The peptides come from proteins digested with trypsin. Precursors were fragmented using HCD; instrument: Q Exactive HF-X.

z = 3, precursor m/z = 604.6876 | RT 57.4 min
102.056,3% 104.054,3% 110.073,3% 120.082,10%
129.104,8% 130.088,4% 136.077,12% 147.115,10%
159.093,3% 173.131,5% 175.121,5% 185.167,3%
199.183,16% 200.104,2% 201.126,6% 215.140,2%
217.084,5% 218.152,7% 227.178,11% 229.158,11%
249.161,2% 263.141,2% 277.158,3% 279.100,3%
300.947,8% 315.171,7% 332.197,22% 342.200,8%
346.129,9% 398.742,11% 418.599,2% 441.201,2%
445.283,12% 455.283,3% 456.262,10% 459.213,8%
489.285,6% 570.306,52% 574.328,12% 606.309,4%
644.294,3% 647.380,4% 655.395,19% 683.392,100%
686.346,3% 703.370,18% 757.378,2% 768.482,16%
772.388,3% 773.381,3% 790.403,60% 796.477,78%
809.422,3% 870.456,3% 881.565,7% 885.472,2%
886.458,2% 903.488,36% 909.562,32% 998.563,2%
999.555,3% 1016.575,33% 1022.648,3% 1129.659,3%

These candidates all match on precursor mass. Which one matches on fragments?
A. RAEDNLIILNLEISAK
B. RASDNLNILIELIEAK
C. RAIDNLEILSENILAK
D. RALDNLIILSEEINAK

The answer is D, RALDNLIILSEEINAK. The matched b and y ions number 2 for A, 2 for B, 7 for C and 19 for D.

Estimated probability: 99%
Interpreted peaks:
y(1)	147.115
y(2)	218.152
y(3)	332.197
y(4)	445.283
y(5)	574.328
y(6)	703.370
y(7)	790.403
y(8)	903.488
y(9)	1016.575
y(10)	1129.659
b(4)	456.262
b(5)	570.306
b(6)	683.392
b(6)^2	342.200
b(7)	796.477
b(7)^2	398.742
b(8)	909.562
b(8)^2	455.283
b(9)	1022.648
y(1)-18	129.104
y(1)-17	130.088
y(2)-17	201.126
y(3)-17	315.171
y(6)-17	686.346
y(7)-18	772.388
y(7)-17	773.381
y(8)-18	885.472
y(8)-17	886.458
y(9)-18	998.563
y(9)-17	999.555
a(6)	655.395
a(7)	768.482
a(8)	881.565
internal LI-28	199.183
internal SE	217.084
internal LI	227.178
internal SEE	346.129
internal LSEE	459.213
Imm-E	102.056